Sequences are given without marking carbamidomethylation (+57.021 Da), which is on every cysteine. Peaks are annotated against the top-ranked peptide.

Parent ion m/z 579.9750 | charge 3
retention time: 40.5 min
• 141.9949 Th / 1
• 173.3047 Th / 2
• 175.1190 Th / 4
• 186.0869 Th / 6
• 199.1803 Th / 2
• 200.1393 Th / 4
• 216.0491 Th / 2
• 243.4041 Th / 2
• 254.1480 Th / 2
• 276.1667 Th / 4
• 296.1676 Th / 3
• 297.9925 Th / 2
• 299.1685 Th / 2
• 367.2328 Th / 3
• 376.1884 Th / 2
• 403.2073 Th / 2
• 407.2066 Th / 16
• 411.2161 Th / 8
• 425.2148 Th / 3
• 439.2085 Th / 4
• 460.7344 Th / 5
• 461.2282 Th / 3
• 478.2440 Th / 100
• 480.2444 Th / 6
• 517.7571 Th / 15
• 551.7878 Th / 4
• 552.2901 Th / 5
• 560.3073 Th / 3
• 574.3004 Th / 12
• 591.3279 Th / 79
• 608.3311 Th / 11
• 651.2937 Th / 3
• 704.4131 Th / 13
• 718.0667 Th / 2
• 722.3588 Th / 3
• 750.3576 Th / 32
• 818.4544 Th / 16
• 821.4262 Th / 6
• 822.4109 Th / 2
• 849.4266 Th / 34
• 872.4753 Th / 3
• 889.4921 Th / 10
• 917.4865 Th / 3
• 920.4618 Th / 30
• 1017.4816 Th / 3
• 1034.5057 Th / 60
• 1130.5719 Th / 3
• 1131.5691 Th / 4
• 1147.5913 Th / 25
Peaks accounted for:
y1 +R: 175.1190
y2 +T: 276.1667
y3 +M: 407.2066
y4 +A: 478.2440
y5 +I: 591.3279
y5²⁺: 296.1676
y6 +L: 704.4131
y7 +N: 818.4544
y8 +A: 889.4921
b4: 439.2085
b6 +PD: 651.2937
b7 +V: 750.3576
b8 +V: 849.4266
b8²⁺: 425.2148
b9 +A: 920.4618
b9²⁺: 460.7344
b10 +N: 1034.5057
b10²⁺: 517.7571
b11 +L: 1147.5913
b11²⁺: 574.3004
b10-NH3: 1017.4816
b11-NH3: 1130.5719
a4: 411.2161
a7: 722.3588
a8: 821.4262
int AN: 186.0869
int ANL: 299.1685
b11-NH3 isotope: 1131.5691
Hits: {"FGPHPDVVANLIAMTR": "99%"}
Mods: none; Calculated monoisotopic mass: 1736.9032 Da; Matched intensity: 88%; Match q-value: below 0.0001; Organism: Ferrimicrobium acidiphilum; Order not shown by the fragments: F1-H4, P5-D6

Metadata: Material from Ferrimicrobium acidiphilum DSM 19497 was analysed. Digestion enzyme: trypsin. MS/MS on Orbitrap Fusion, fragmentation by HCD.